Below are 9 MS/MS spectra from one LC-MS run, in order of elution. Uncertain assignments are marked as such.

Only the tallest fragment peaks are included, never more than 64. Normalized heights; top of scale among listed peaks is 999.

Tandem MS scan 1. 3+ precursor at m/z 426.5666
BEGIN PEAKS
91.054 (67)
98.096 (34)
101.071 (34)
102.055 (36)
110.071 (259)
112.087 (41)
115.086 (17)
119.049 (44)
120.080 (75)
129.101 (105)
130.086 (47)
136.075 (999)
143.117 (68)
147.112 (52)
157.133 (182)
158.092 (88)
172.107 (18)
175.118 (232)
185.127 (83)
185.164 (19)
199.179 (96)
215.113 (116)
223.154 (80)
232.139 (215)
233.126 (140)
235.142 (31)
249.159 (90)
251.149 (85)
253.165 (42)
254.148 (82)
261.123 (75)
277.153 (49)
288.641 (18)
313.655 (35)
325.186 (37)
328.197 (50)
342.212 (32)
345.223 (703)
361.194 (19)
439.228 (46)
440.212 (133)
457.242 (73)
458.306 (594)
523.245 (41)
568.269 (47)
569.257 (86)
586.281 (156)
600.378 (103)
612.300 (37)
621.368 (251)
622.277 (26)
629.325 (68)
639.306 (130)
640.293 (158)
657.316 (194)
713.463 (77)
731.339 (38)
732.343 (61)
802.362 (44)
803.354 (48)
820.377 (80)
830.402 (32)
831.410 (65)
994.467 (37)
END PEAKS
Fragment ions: no assignments
Match: no peptide assigned

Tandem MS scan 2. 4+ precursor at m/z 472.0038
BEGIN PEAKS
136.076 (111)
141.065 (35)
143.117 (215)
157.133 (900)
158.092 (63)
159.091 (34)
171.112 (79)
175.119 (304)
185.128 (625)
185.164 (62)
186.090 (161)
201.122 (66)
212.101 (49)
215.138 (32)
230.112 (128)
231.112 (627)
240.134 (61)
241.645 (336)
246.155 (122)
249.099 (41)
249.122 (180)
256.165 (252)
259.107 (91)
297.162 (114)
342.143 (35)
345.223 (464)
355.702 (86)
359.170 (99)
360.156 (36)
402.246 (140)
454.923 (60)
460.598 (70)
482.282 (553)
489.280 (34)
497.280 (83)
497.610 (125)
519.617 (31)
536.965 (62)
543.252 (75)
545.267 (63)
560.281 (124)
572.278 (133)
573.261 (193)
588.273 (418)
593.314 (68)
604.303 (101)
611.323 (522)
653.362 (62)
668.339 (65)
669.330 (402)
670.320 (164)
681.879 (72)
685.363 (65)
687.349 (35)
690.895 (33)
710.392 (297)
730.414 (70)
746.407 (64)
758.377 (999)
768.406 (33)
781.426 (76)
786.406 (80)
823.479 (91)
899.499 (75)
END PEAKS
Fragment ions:
- y1-NH3, 158.092
- y1, 175.119
- y4++, 241.645
- a2, 249.122
- b2-H2O, 259.107
- y5-H2O++, 297.162
- y3, 345.223
- y6++, 355.702
- b3-H2O, 360.156
- y12+++, 460.598
- y4, 482.282
- y9-H2O++, 489.280
- y14+++, 536.965
- y5-H2O, 593.314
- y5, 611.323
- y12-NH3++, 681.879
- y6, 710.392
- y7, 823.479
Match: EFTQQNK(me)ATLVEHGIR
Confidence: likely

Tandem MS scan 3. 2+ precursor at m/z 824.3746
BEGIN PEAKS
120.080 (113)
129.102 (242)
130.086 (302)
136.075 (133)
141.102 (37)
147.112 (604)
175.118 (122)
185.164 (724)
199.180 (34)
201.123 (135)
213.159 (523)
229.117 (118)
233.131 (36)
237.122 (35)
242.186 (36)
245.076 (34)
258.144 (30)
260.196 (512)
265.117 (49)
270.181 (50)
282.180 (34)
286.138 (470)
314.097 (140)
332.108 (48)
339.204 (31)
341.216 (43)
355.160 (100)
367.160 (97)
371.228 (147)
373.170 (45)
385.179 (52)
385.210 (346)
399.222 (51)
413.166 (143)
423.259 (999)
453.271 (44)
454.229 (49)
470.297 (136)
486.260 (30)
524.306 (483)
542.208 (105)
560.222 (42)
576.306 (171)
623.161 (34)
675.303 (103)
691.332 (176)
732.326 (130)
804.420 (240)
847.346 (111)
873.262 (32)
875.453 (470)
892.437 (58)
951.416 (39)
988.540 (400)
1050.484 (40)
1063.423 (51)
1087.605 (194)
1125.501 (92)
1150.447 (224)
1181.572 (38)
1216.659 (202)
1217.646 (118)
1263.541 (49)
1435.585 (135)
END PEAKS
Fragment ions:
- y1-H2O, 129.102
- y1-NH3, 130.086
- Y immonium, 136.075
- y1, 147.112
- a2, 185.164
- int(LS), 201.123
- b2, 213.159
- int(DL), 229.117
- int(TY-CO), 237.122
- a3, 242.186
- int(ED), 245.076
- y2, 260.196
- int(TY), 265.117
- b3, 270.181
- int(LGD), 286.138
- int(SED-H2O), 314.097
- int(SED), 332.108
- int(GDLS), 373.170
- b4, 385.210
- int(LGDL), 399.222
- y3, 423.259
- y4, 524.306
- y5, 675.303
- y6, 732.326
- y7, 847.346
- y9, 1063.423
- y10, 1150.447
- y11, 1263.541
- y13, 1435.585
Match: VLGDLSSEDGC(triox)TYLK
Confidence: probable
Mass error: +0.1 ppm
Bond coverage: 12 of 14
Protein match: Methylcrotonoyl-CoA carboxylase subunit alpha, mitochondrial (Mccc1, Q99MR8)

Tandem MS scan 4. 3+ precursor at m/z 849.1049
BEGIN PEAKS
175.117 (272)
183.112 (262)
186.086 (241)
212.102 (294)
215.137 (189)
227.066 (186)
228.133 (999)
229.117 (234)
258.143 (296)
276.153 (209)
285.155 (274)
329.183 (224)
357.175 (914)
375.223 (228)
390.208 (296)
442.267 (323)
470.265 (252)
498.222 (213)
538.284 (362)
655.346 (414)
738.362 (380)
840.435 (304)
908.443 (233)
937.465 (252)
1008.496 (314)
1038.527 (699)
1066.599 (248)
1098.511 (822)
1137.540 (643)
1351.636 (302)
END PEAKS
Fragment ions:
- b3, 228.133
- int(VE), 229.117
- y2-H2O, 258.143
- y2, 276.153
- a4, 329.183
- b4, 357.175
- y3, 375.223
- a5, 442.267
- b5, 470.265
- y4, 538.284
- b12++, 655.346
- y6, 738.362
- b16++, 840.435
- y16++, 908.443
- y8, 937.465
- y9, 1008.496
- y18++, 1038.527
- b10, 1066.599
- y10, 1137.540
- y12, 1351.636
Match: GAVEIIFK(me)GHQDVEAAQAEYVEK
Confidence: probable
Mass error: +2.7 ppm
Bond coverage: 15 of 22
Protein match: Propionyl-CoA carboxylase beta chain, mitochondrial (Pccb, Q99MN9)

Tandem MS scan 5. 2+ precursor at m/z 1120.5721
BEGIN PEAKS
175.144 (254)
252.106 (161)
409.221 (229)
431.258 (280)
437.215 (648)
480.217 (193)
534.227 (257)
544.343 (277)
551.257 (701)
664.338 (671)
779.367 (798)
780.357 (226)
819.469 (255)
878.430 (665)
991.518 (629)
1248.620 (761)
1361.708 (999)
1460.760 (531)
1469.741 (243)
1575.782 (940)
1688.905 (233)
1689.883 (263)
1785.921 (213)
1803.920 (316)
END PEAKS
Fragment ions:
- b5-H2O, 534.227
- b7, 780.357
- y7, 819.469
- y9, 991.518
- y12, 1361.708
- y13, 1460.760
- y14, 1575.782
- y15, 1688.905
Match: NKDGHIN(deam)VQELGDVM(ox)KQLGK
Confidence: probable
Mass error: +1.3 ppm
Bond coverage: 6 of 19
Protein match: Calm5 protein (Calm5, B9EI00)

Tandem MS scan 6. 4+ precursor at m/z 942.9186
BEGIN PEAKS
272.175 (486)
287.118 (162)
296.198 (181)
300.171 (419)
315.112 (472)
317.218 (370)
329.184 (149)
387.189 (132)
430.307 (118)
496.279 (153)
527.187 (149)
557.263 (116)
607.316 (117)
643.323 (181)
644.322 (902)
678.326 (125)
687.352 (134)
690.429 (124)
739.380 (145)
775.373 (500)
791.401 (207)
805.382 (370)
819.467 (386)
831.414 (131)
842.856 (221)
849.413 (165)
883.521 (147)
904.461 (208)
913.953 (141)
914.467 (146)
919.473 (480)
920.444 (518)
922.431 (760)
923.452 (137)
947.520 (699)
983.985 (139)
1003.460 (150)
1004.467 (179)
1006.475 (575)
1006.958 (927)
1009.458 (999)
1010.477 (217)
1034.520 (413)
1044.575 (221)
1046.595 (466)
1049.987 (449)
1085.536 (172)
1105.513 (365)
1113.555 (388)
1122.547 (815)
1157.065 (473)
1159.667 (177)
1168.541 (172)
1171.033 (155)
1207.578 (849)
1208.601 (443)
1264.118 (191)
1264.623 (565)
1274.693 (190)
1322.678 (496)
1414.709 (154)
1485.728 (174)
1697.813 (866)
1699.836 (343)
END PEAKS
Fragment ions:
- int(PGC(cam)), 315.112
- b7-H2O++, 387.189
- y6, 644.322
- y7, 775.373
- b7, 791.401
- y15++, 849.413
- b8, 920.444
- y8, 922.431
- b9-H2O, 1003.460
- b9-NH3, 1004.467
- y18++, 1006.475
- y9, 1009.458
- y19++, 1049.987
- y10-NH3, 1105.513
- y10, 1122.547
- y21++, 1171.033
- y12, 1322.678
- y13, 1485.728
- y15, 1697.813
Match: GFSKEELETC(cam)M(ox)VNQSPGC(cam)PDYSILSFMGAFHGR as its M+1 isotope
Confidence: probable
Bond coverage: 13 of 32
Protein match: 4-aminobutyrate aminotransferase, mitochondrial (Abat, P61922)

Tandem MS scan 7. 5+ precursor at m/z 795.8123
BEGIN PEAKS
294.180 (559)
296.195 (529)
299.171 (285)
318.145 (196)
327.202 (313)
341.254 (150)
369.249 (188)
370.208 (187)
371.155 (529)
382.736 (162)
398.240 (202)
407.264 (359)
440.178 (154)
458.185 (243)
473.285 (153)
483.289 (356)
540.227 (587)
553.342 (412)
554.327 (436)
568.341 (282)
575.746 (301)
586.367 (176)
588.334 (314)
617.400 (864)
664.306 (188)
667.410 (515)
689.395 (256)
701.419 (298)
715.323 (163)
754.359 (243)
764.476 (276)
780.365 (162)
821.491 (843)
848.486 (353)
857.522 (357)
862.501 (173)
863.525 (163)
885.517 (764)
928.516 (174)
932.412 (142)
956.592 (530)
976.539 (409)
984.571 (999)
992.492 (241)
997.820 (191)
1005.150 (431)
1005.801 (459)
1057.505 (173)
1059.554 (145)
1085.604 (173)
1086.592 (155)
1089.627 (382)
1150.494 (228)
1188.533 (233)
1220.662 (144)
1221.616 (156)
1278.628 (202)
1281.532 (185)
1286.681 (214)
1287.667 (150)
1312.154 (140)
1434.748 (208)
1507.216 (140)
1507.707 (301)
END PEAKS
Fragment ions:
- y2, 294.180
- int(VPV), 296.195
- int(AAGV), 299.171
- int(AIAA), 327.202
- a4, 341.254
- b4, 369.249
- int(PGTD), 371.155
- y6++, 382.736
- y3, 407.264
- int(PGTDS), 458.185
- b7, 568.341
- y5, 617.400
- b8, 667.410
- b9, 764.476
- y7, 821.491
- b10, 863.525
- y8, 984.571
- b30+++, 997.820
- y27+++, 1005.150
- y9, 1085.604
- y22++, 1278.628
- y11, 1286.681
- y27++, 1507.216
- y27++ isotope, 1507.707
Match: AIAIAAGVPVVPGTDSPISSLHEAHEFSNTYGFPIIFK + a sodium ion in place of a proton (+21.982 Da) (site open)
Confidence: possible

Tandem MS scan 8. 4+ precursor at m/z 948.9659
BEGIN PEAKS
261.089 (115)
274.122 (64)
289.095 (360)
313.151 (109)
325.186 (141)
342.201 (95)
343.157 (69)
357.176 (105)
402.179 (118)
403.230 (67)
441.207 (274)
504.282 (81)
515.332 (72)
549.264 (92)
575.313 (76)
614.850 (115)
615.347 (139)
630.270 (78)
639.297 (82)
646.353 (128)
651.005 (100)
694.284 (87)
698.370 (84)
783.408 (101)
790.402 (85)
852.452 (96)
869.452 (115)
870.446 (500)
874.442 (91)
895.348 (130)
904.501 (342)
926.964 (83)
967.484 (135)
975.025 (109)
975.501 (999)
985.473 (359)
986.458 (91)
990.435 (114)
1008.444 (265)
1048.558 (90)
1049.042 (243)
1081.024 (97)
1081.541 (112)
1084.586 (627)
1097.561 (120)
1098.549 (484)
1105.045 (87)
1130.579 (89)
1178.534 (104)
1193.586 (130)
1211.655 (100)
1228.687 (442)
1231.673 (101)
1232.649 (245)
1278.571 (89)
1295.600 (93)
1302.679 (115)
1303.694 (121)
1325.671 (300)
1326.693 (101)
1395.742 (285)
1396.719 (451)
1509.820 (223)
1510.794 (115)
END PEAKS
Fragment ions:
- b2, 261.089
- int(LC(cam)), 274.122
- int(C(cam)Q), 289.095
- int(PSQ), 313.151
- int(ILD), 342.201
- int(LC(cam)Q), 402.179
- y3, 403.230
- int(PSQQ), 441.207
- y4, 504.282
- y5, 575.313
- y6, 646.353
- b6, 694.284
- y7, 783.408
- y8, 870.446
- y16-H2O++, 874.442
- b8, 895.348
- y17++, 926.964
- y18++, 975.501
- y9, 985.473
- b9-H2O, 990.435
- b9, 1008.444
- y19++, 1049.042
- y10-NH3, 1081.541
- y10, 1098.549
- b11-H2O, 1178.534
- y11, 1211.655
- b12-NH3, 1278.571
- b12, 1295.600
- y12, 1325.671
- y13, 1396.719
- y14, 1509.820
Match: EMAQYASNITSVLC(cam)QFPSQQIANILDSHAATLN(deam)R
Confidence: probable
Mass error: +2.6 ppm
Bond coverage: 20 of 33
Protein match: Acetyl-CoA carboxylase 1 (Acaca, Q5SWU9)

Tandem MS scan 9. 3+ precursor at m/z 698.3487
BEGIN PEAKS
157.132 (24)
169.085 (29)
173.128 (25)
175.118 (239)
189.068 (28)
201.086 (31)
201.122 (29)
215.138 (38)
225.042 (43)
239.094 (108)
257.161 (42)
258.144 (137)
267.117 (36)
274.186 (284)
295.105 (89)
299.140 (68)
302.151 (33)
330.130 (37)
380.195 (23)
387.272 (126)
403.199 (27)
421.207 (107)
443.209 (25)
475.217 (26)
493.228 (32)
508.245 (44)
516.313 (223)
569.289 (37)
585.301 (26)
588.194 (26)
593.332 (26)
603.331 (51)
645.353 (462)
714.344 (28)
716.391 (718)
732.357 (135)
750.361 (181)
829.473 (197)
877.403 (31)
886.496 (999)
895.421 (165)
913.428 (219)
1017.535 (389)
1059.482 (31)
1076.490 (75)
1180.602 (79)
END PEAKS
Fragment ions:
- int(SL-CO), 173.128
- y1, 175.118
- int(MG), 189.068
- int(AE), 201.086
- int(SL), 201.122
- y2-NH3, 257.161
- b2, 258.144
- y2, 274.186
- int(MGL), 302.151
- int(AEE), 330.130
- y3, 387.272
- b3-H2O, 403.199
- b3, 421.207
- int(LAEE), 443.209
- int(YSLE), 493.228
- y4, 516.313
- y5, 645.353
- y6, 716.391
- b6-H2O, 732.357
- b6, 750.361
- y7, 829.473
- y8, 886.496
- b7-H2O, 895.421
- b7, 913.428
- y9, 1017.535
- b8, 1076.490
- y10, 1180.602
Match: TK(fo)YSLEYYMGLAEELVR
Confidence: probable
Mass error: +2.7 ppm
Bond coverage: 13 of 16

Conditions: The biological material was derived from Mus musculus. Enzyme used for proteolysis: trypsin. Mass spectrometer: Q Exactive. Fragmentation method: HCD.